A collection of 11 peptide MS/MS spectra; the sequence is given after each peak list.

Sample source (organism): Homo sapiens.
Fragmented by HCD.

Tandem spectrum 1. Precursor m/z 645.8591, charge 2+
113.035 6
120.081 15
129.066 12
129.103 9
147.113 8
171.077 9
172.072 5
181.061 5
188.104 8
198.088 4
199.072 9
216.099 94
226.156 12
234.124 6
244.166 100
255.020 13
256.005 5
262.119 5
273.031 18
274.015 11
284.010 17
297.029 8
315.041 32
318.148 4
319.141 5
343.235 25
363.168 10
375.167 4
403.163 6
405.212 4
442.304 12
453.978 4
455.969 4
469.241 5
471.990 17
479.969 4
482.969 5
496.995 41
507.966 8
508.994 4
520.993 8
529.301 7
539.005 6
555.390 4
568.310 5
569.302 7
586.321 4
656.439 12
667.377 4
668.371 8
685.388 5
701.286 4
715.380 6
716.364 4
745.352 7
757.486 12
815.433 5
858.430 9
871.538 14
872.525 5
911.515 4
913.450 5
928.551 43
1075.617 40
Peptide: TNFGNTTIVVPK
Assignment confidence: 99%
Could also be: none
Annotation: 120.081 F immonium, 129.103 y1-H2O+, 147.113 y1+, 172.072 internal GN, 188.104 a2+, 198.088 b2-H2O+, 199.072 b2-NH3+, 216.099 b2+, 226.156 y2-H2O+, 234.124 internal NF-CO, 244.166 y2+, 262.119 internal NF, 319.141 internal NFG, 343.235 y3+, 363.168 b3+, 403.163 b4-NH3+, 442.304 y4+, 555.390 y5+, 656.439 y6+, 757.486 y7+, 911.515 y9-NH3+, 928.551 y9+, 1075.617 y10+

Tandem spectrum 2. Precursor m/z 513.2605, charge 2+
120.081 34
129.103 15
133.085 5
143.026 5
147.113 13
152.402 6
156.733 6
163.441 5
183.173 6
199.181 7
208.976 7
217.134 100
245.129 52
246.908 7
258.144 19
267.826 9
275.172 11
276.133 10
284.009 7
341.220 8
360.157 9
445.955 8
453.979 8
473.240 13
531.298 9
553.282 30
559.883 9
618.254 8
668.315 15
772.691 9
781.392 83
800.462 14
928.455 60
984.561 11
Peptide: PFLDMFQK
Assignment confidence: 99%
Could also be: none
Annotation: 120.081 F immonium, 129.103 y1-H2O+, 147.113 y1+, 217.134 a2+, 245.129 b2+, 258.144 y2-NH3+, 275.172 y2+, 276.133 internal FQ, 360.157 internal LDM, 473.240 b4+, 553.282 y4+, 781.392 y6+, 928.455 y7+

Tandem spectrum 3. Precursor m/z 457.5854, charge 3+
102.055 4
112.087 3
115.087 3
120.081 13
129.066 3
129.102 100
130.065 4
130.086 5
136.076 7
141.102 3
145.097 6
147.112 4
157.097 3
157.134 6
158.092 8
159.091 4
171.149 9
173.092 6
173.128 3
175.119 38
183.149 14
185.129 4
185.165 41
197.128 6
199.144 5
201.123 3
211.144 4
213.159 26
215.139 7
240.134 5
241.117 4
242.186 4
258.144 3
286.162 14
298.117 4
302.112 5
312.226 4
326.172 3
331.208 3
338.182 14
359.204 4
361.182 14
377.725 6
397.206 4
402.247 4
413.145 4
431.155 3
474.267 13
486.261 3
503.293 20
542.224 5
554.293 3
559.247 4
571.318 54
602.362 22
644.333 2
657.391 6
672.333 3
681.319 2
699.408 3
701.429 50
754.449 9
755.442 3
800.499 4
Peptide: KEWDLKPIADR
Assignment confidence: 90%
Could also be: none
Annotation: 102.055 E immonium, 112.087 R-NH3 immonium, 158.092 y1-NH3+, 159.091 W immonium, 175.119 y1+, 240.134 b2-H2O+, 241.117 b2-NH3+, 258.144 b2+, 286.162 y5++, 361.182 y3+, 397.206 internal PIAD, 413.145 internal EWD-H2O, 431.155 internal EWD, 474.267 y4+, 542.224 b4-NH3+, 554.293 y5-NH3+, 559.247 b4+, 571.318 y5+, 672.333 b5+, 699.408 y6+

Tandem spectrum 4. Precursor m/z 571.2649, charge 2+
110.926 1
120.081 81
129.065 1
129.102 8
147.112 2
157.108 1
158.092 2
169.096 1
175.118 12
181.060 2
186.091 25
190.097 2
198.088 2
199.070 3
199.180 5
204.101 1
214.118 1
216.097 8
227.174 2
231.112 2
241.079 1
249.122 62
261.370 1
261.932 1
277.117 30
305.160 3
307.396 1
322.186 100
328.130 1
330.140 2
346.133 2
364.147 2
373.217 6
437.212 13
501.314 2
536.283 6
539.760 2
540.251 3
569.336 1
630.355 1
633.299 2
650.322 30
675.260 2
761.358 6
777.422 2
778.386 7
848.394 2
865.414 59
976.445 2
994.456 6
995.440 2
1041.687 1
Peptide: FESQNVDFR
Assignment confidence: 99%
Could also be: none
Annotation: 120.081 F immonium, 157.108 y1-H2O+, 158.092 y1-NH3+, 175.118 y1+, 198.088 internal SQ-H2O, 214.118 internal NV, 216.097 internal SQ, 249.122 a2+, 277.117 b2+, 305.160 y2-NH3+, 322.186 y2+, 330.140 internal SQN, 346.133 b3-H2O+, 364.147 b3+, 437.212 y3+, 536.283 y4+, 633.299 y5-NH3+, 650.322 y5+, 761.358 y6-NH3+, 778.386 y6+, 848.394 y7-NH3+, 865.414 y7+, 976.445 y8-H2O+, 994.456 y8+

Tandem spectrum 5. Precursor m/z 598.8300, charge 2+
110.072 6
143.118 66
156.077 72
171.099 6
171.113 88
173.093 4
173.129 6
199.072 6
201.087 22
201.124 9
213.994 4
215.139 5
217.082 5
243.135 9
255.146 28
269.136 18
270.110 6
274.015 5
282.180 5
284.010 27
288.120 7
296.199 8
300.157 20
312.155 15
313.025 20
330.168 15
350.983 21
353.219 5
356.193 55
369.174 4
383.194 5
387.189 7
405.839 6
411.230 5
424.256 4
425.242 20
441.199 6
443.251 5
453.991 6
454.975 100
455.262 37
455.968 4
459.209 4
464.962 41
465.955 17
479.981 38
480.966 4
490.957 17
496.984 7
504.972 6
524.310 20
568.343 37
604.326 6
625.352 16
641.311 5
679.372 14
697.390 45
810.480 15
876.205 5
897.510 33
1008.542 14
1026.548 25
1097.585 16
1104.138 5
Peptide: VAESLQ(deam)LVTVH
Assignment confidence: 99%
Could also be: none
Annotation: 110.072 H immonium, 143.118 a2+, 156.077 y1+, 171.113 b2+, 173.093 internal AE-CO, 173.129 internal SL-CO, 199.072 internal ES-H2O, 201.087 internal AE, 201.124 internal SL, 215.139 internal LQ(deam)-CO, 217.082 internal ES, 243.135 internal LQ(deam), 255.146 y2+, 270.110 internal AES-H2O, 288.120 internal AES, 300.157 b3+, 312.155 internal ESL-H2O, 330.168 internal ESL, 356.193 y3+, 369.174 b4-H2O+, 387.189 b4+, 443.251 internal SLQ(deam)L, 455.262 y4+, 459.209 internal ESLQ(deam), 568.343 y5+, 679.372 y6-H2O+, 697.390 y6+, 810.480 y7+, 897.510 y8+, 1008.542 y9-H2O+, 1026.548 y9+, 1097.585 y10+

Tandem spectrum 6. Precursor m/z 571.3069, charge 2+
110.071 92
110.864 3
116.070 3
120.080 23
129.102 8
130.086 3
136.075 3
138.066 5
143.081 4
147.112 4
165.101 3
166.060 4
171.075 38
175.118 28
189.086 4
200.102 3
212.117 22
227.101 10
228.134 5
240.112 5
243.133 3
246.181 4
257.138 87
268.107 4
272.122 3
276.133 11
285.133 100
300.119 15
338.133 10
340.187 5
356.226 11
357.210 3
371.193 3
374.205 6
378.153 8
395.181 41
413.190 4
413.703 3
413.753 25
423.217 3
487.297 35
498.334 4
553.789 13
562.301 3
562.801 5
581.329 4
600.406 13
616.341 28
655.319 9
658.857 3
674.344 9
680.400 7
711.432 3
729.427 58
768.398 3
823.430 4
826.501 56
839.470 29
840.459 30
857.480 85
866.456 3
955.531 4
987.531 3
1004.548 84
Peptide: HFQLELAQR
Assignment confidence: 99%
Could also be: none
Annotation: 110.071 H immonium, 120.080 F immonium, 175.118 y1+, 200.102 internal AQ, 243.133 internal LE, 257.138 a2+, 276.133 internal FQ, 285.133 b2+, 371.193 internal QLE, 395.181 b3-H2O+, 413.190 b3+, 487.297 y4+, 562.301 precursor-H2O++, 562.801 precursor-NH3++, 616.341 y5+, 655.319 b5+, 729.427 y6+, 768.398 b6+, 839.470 y7-H2O+, 840.459 y7-NH3+, 857.480 y7+, 987.531 y8-NH3+, 1004.548 y8+

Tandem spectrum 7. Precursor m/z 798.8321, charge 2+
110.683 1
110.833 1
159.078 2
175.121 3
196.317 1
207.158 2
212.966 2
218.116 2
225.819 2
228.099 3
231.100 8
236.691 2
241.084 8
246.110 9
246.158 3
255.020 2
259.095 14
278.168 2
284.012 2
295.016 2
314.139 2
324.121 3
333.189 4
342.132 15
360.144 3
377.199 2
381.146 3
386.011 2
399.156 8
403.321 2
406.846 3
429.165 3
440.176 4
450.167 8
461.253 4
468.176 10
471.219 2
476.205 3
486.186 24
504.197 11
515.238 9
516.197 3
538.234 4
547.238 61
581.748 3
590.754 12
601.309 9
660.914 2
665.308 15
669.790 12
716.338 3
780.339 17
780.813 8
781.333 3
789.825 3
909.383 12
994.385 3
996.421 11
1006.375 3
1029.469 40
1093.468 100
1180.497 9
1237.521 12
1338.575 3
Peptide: EETGSPSEDGM(ox)QSAR
Assignment confidence: 99%
Could also be: none
Annotation: 159.078 internal TG, 175.121 y1+, 228.099 internal TGS-H2O, 231.100 a2+, 241.084 b2-H2O+, 246.110 internal TGS, 246.158 y2+, 259.095 b2+, 314.139 internal PSE, 333.189 y3+, 342.132 b3-H2O+, 360.144 b3+, 399.156 b4-H2O+, 429.165 internal PSED, 461.253 y4+, 476.205 a5+, 486.186 b5-H2O+, 504.197 b5+, 515.238 y10-CH4SO++, 538.234 y10-H2O++, 547.238 y10++, 581.748 y11-H2O++, 590.754 y11++, 601.309 y6-CH4SO+, 665.308 y6+, 669.790 y13++, 716.338 y7-CH4SO+, 780.339 y7+, 789.825 precursor-H2O++, 909.383 y8+, 996.421 y9+, 1029.469 y10-CH4SO+, 1093.468 y10+, 1180.497 y11+, 1237.521 y12+, 1338.575 y13+

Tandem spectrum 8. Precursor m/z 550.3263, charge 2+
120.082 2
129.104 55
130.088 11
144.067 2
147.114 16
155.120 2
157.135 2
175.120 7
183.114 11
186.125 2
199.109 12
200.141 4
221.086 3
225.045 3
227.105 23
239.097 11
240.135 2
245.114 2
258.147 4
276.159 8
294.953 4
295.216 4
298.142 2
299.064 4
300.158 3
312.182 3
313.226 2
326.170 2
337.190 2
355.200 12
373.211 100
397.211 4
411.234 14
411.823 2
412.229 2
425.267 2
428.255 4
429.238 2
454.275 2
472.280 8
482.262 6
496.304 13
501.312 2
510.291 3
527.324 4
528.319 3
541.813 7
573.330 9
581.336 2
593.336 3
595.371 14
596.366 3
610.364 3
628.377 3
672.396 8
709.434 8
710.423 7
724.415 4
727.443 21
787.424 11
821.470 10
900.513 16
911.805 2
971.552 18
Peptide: KALDVTVPEK
Assignment confidence: 99%
Could also be: none
Annotation: 129.104 y1-H2O+, 130.088 y1-NH3+, 147.114 y1+, 183.114 b2-NH3+, 199.109 internal PE-CO, 200.141 b2+, 227.105 internal PE, 258.147 y2-H2O+, 276.159 y2+, 295.216 b3-H2O+, 300.158 internal ALD, 313.226 b3+, 355.200 y3-H2O+, 373.211 y3+, 428.255 b4+, 429.238 internal LDVT, 454.275 y4-H2O+, 472.280 y4+, 527.324 b5+, 541.813 precursor-NH3++, 573.330 y5+, 610.364 b6-H2O+, 628.377 b6+, 672.396 y6+, 709.434 b7-H2O+, 727.443 b7+, 787.424 y7+, 900.513 y8+, 971.552 y9+

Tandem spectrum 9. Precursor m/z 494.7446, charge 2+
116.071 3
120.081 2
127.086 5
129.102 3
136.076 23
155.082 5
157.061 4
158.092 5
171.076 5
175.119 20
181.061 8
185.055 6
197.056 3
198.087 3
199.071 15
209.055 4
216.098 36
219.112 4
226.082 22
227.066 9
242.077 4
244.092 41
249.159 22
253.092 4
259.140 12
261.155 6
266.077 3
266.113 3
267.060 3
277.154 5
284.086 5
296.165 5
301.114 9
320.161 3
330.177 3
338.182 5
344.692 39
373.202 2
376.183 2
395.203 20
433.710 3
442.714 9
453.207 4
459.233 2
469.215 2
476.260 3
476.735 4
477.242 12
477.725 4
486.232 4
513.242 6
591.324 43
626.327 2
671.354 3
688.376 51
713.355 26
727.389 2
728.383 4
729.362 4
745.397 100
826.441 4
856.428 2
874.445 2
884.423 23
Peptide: NEGPPVGYR
Assignment confidence: 99%
Could also be: none
Annotation: 127.086 internal GP-CO, 136.076 Y immonium, 155.082 internal GP, 158.092 y1-NH3+, 175.119 y1+, 216.098 a2+, 226.082 b2-H2O+, 227.066 b2-NH3+, 244.092 b2+, 284.086 b3-NH3+, 296.165 y5++, 301.114 b3+, 320.161 internal VGY, 338.182 y2+, 344.692 y6++, 373.202 y7++, 395.203 y3+, 476.260 y4-H2O+, 477.242 y4-NH3+, 486.232 precursor-NH3++, 591.324 y5+, 671.354 y6-NH3+, 688.376 y6+, 745.397 y7+, 856.428 y8-H2O+, 874.445 y8+

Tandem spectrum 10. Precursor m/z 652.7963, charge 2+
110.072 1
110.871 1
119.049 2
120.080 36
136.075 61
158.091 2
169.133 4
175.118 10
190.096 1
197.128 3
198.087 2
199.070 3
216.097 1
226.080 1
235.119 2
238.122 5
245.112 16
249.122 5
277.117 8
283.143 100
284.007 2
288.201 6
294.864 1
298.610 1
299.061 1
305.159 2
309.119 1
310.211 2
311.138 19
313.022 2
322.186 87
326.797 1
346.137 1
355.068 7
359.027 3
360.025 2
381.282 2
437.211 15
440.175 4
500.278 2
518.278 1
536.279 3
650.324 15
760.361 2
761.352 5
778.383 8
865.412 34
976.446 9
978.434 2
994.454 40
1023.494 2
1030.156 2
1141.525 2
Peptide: YFESQNVDFR
Assignment confidence: 99%
Could also be: none
Annotation: 120.080 F immonium, 136.075 Y immonium, 158.091 y1-NH3+, 175.118 y1+, 198.087 internal SQ-H2O, 216.097 internal SQ, 249.122 internal FE-CO, 277.117 internal FE, 283.143 a2+, 305.159 y2-NH3+, 311.138 b2+, 322.186 y2+, 437.211 y3+, 440.175 b3+, 536.279 y4+, 650.324 y5+, 761.352 y6-NH3+, 778.383 y6+, 865.412 y7+, 976.446 y8-H2O+, 994.454 y8+, 1141.525 y9+

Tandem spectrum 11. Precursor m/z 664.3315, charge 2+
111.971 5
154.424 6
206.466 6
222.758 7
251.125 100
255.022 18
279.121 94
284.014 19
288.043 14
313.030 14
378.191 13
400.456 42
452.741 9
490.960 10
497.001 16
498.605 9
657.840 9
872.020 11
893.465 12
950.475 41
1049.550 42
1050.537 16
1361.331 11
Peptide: MFVGRN(deam)MIVPY
Assignment confidence: 90%
Could also be: none
Annotation: 251.125 a2+, 279.121 b2+, 378.191 b3+, 893.465 y7+, 950.475 b8+, 1049.550 b9+